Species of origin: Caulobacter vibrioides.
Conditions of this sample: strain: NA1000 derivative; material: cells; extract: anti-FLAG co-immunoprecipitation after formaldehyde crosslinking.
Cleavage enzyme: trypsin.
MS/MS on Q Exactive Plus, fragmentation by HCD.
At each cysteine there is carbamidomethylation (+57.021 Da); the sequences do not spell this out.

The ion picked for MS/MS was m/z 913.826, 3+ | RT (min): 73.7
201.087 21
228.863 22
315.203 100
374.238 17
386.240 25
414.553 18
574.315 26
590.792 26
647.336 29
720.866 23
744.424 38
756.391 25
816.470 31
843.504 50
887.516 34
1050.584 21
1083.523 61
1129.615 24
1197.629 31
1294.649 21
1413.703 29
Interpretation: DQSPAKLDDLPLFAVSQAVAVTSAPAK
Chance of being right: 0.90
Elemental formula: C122H199N31O40
Monoisotopic mass: 2738.4491 Da
Bond coverage: 11 of 26
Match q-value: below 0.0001
Observed mass: 2738.456 Da
What each peak is:
315.203,y3
386.240,y4
574.315,y6
590.792,b11(2+)
647.336,b12(2+)
720.866,b13(2+)
744.424,y8
756.391,b14(2+)
843.504,y9
1083.523,b10
1129.615,y12